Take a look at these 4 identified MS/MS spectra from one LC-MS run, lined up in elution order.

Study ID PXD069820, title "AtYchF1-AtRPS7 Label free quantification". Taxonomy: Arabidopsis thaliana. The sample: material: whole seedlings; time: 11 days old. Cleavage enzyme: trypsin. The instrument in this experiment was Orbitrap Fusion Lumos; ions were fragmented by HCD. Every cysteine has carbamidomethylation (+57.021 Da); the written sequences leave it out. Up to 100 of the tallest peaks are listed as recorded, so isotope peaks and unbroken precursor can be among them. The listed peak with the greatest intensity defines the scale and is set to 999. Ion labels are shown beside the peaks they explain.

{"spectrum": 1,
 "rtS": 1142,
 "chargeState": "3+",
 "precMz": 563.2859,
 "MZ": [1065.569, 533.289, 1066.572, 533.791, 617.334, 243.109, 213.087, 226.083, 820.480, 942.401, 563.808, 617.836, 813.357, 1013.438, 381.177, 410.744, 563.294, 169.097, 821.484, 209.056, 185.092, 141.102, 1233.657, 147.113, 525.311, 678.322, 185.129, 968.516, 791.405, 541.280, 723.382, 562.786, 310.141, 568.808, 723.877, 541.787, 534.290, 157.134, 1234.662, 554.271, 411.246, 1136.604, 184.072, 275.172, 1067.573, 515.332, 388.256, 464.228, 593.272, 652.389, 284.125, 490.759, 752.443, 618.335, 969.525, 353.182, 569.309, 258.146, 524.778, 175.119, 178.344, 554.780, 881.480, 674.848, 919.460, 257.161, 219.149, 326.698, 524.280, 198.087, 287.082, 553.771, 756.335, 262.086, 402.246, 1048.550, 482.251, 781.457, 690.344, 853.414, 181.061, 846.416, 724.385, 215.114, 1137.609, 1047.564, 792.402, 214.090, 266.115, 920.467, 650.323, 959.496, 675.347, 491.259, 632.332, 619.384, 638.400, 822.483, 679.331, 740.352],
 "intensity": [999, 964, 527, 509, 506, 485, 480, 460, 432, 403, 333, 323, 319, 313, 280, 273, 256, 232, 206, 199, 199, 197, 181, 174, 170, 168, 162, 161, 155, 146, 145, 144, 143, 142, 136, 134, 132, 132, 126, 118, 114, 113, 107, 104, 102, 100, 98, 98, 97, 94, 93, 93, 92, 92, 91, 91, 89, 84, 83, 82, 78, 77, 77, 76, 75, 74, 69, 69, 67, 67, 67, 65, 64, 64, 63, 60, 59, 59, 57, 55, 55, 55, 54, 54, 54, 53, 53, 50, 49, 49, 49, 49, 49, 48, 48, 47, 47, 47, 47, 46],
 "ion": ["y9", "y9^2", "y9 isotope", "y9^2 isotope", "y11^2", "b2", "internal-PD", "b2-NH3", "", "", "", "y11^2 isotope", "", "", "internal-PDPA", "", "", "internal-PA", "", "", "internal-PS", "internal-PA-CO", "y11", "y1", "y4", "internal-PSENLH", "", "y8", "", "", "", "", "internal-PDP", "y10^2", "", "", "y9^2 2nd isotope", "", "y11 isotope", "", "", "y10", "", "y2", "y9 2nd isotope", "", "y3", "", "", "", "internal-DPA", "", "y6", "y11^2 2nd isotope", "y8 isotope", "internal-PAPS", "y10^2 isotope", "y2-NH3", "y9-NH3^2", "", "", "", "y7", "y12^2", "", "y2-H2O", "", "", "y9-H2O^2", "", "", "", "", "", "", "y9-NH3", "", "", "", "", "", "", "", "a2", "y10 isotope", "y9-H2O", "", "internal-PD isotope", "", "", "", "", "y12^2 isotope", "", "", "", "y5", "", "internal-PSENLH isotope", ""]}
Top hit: NQPDPAPSENLHIQK - 0.99
Monoisotopic mass: 1686.8325 Da
Backbone bonds with an ion: 13 of 14
Probably co-isolated: IAEGYEMASR, charge 2, m/z 563.76; its peaks: 175.119 is y1, 185.129 is b2, 464.228 is y4, 593.272 is y5, 756.335 is y6, 813.357 is y7, 942.401 is y8, 1013.438 is y9

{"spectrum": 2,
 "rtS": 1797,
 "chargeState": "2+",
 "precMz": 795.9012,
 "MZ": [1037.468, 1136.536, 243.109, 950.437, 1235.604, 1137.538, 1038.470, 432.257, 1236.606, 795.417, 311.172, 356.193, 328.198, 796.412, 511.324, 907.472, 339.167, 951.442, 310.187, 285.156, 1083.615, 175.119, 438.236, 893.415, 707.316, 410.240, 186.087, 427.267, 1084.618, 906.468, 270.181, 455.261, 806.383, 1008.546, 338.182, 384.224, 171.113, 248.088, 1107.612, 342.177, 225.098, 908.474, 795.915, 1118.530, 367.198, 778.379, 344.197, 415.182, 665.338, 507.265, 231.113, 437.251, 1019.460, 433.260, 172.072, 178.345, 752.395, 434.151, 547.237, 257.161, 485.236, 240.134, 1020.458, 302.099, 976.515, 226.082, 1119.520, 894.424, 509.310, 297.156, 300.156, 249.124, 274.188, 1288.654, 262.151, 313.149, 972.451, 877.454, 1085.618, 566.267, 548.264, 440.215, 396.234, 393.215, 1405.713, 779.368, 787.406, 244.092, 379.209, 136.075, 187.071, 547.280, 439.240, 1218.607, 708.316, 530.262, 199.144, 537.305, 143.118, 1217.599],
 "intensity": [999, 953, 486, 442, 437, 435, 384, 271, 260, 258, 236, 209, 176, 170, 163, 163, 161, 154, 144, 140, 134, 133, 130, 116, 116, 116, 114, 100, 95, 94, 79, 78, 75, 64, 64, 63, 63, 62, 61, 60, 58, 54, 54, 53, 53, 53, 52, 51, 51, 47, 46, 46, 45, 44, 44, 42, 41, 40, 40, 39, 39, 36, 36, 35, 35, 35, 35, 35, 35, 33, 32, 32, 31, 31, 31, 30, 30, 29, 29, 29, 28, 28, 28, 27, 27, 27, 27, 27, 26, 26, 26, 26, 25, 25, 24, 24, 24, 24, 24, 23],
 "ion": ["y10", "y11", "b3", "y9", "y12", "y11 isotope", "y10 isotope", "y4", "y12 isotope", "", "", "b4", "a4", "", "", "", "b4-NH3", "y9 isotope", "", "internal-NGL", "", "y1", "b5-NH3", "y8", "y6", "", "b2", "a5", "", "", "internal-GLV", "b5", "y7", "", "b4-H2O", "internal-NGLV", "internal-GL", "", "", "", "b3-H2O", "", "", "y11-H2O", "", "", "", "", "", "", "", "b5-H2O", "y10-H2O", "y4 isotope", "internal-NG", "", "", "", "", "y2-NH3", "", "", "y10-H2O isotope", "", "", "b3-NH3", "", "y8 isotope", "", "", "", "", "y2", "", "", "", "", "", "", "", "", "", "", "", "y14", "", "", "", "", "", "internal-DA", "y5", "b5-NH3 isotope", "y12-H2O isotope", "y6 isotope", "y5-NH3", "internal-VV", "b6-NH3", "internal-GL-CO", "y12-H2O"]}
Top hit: ANGLVVSGSVCDASVR - 0.98
Monoisotopic mass: 1589.7832 Da
Backbone bonds with an ion: 13 of 15

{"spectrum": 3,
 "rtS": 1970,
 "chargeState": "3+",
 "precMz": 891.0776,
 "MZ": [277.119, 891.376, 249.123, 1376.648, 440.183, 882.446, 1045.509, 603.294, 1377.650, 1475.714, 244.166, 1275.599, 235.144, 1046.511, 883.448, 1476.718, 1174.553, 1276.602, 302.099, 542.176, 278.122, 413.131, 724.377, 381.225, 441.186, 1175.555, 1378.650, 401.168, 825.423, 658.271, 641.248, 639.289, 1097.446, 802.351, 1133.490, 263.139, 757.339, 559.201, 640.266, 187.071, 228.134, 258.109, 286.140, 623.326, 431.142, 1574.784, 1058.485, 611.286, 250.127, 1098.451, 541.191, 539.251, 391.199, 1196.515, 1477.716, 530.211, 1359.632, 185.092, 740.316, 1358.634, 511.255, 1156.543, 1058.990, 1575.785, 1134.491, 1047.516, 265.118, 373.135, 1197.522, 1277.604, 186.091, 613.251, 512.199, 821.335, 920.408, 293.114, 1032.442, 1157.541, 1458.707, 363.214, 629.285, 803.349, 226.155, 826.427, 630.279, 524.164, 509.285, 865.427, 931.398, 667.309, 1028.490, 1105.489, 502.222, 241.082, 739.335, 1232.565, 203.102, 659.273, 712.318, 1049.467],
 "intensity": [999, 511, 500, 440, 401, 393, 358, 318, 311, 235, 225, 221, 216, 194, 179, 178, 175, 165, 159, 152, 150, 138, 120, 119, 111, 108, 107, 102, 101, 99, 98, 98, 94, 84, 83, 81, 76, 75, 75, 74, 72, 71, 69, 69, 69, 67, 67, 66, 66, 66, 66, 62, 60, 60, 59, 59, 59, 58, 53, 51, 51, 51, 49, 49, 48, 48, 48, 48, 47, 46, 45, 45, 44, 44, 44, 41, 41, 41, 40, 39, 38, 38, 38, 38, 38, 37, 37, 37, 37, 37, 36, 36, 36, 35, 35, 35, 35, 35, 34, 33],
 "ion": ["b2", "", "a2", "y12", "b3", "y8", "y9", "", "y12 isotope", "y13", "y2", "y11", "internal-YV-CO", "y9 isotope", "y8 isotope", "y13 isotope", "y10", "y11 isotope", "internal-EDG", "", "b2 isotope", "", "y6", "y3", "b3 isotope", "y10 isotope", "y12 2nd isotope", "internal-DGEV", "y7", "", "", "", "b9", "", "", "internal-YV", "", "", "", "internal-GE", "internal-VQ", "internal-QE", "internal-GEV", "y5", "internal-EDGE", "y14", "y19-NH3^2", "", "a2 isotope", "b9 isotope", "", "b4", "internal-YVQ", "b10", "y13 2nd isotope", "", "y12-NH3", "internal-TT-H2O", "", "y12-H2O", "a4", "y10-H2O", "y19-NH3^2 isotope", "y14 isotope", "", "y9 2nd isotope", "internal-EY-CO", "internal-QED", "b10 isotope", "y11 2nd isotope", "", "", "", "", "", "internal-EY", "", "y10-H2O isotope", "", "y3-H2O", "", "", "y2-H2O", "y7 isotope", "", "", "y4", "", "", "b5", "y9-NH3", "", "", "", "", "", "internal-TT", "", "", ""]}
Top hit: FEYVQEDGEVVTTEYGTTNQHPK - 0.99
Monoisotopic mass: 2670.2086 Da
Backbone bonds with an ion: 17 of 22

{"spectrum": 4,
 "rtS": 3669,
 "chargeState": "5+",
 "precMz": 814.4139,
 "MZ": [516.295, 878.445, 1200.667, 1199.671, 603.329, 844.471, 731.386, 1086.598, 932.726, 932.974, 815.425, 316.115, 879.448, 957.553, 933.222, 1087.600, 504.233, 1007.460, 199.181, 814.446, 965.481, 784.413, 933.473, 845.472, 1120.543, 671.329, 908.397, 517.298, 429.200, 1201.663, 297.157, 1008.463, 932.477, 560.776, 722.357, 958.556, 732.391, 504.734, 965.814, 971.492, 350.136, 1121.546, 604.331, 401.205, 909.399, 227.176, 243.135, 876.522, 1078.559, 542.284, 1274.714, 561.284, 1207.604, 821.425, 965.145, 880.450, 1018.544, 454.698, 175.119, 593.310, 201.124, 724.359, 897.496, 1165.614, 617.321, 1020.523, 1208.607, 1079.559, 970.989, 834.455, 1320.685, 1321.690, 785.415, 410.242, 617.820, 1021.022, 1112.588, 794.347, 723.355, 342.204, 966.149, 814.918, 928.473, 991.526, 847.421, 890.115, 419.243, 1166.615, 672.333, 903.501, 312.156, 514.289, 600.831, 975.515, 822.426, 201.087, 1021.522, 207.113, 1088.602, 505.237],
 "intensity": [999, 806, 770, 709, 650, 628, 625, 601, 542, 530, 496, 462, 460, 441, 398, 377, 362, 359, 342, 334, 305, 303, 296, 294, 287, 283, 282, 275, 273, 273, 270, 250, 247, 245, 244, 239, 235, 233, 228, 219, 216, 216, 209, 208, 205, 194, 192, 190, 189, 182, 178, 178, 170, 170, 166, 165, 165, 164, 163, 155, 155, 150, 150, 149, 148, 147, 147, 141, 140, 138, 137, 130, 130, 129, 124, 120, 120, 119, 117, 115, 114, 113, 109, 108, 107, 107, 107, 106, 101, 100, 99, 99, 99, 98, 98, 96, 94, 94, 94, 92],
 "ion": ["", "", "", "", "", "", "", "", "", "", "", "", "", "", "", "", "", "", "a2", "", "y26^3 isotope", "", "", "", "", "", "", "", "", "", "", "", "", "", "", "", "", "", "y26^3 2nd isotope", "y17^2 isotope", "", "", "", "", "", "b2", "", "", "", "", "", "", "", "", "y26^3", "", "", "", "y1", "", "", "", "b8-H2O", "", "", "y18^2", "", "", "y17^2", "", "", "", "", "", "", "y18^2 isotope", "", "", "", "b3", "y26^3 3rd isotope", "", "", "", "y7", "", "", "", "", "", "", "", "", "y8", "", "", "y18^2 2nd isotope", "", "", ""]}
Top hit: LLDPPLHEFLPEGDLDNIVHELAEETGVKEDEVLSR - 0.90
Monoisotopic mass: 4067.0375 Da
Backbone bonds with an ion: 8 of 35
Probably co-isolated: AEDILELLQSPPFR, charge 2, m/z 814.44; its peaks: 201.087 is b2, 316.115 is b3, 419.243 is y3, 429.200 is b4, 516.295 is y4, 542.284 is b5, 603.329 is y5, 671.329 is b6, 731.386 is y6, 784.413 is b7, 844.471 is y7, 957.553 is y8, 1086.598 is y9, 1112.588 is b10